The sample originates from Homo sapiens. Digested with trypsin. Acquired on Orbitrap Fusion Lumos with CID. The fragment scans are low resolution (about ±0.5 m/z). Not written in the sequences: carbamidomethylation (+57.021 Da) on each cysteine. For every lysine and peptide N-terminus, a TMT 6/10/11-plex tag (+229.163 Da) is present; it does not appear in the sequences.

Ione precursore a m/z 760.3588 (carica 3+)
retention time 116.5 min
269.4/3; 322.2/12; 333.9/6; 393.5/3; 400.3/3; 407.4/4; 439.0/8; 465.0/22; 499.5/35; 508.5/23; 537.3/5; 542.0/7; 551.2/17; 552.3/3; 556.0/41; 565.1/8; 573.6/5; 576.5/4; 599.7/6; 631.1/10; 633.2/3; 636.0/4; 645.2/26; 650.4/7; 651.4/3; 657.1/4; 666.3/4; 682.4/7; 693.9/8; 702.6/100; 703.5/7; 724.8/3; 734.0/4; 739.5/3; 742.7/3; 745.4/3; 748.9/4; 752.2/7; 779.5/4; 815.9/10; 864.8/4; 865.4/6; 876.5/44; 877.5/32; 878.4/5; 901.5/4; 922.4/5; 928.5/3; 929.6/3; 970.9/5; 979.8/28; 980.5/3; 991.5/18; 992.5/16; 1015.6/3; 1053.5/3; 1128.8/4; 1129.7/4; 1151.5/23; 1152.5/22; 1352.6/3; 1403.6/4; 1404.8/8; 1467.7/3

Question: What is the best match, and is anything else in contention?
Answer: GLHEFDSLCDPEVNDFR
Probability: 0.99

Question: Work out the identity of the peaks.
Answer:
322.2	y_2
333.9	b_4(2+)
400.3	b_2
407.4	b_5(2+)
465.0	b_6(2+)
499.5	b_7-H2O(2+)
508.5	b_7(2+)
537.3	b_3
551.2	y_4
552.3	y_4 M+1
556.0	b_8-H2O(2+)
565.1	b_8(2+)
645.2	b_9(2+)
650.4	y_5
651.4	y_5 M+1
666.3	b_4
702.6	b_10(2+)
734.0	y_12(2+)
779.5	y_6
876.5	y_7
877.5	y_7 M+1
928.5	b_6
979.8	b_15(2+)
991.5	y_8
1015.6	b_7
1128.8	b_8
1129.7	b_8 M+1
1151.5	y_9
1403.6	b_10